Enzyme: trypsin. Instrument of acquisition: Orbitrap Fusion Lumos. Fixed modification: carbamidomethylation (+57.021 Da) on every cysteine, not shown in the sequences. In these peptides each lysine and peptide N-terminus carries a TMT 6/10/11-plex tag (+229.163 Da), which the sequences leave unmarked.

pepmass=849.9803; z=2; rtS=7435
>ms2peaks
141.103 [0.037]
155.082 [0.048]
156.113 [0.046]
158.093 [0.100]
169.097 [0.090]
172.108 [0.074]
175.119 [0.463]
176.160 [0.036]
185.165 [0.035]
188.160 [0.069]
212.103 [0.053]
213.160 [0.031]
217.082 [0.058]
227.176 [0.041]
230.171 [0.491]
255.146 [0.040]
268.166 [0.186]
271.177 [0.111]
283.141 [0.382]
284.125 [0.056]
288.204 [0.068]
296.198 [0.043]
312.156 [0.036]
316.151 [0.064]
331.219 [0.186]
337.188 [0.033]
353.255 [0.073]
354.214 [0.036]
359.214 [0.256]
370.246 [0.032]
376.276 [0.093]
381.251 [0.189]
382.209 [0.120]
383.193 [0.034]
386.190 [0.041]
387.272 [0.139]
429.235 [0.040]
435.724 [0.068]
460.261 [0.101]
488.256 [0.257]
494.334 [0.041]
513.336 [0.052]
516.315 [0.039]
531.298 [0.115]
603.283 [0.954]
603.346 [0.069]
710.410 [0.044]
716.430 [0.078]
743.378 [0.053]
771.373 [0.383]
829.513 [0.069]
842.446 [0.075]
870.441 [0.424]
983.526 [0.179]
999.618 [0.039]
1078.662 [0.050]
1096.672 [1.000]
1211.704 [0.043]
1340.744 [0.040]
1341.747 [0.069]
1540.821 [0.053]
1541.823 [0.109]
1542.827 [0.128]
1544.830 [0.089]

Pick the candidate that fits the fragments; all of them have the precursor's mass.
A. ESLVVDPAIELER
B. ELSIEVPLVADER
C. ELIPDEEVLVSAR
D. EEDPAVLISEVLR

The peptide is EEDPAVLISEVLR (D). Matched b and y ions by option: 3 for A, 3 for B, 3 for C and 17 for D.

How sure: 99%
Fragment assignments:
141.103 → int PA-CO
158.093 → y1-NH3
169.097 → int PA
175.119 → y1
185.165 → int VL-CO
213.160 → int VL
217.082 → int SE
227.176 → int LI
230.171 → tag ion
268.166 → int PAV
271.177 → y2-NH3
284.125 → int DPA
288.204 → y2
316.151 → int SEV
331.219 → a1
359.214 → b1
370.246 → y3-NH3
381.251 → int PAVL
383.193 → int DPAV
387.272 → y3
429.235 → int ISEV
460.261 → a2
488.256 → b2
494.334 → int PAVLI
516.315 → y4
603.283 → b3
603.346 → y5
716.430 → y6
743.378 → a5
771.373 → b5
829.513 → y7
842.446 → a6
870.441 → b6
983.526 → b7
999.618 → y9
1078.662 → y10-H2O
1096.672 → y10
1211.704 → y11
1340.744 → y12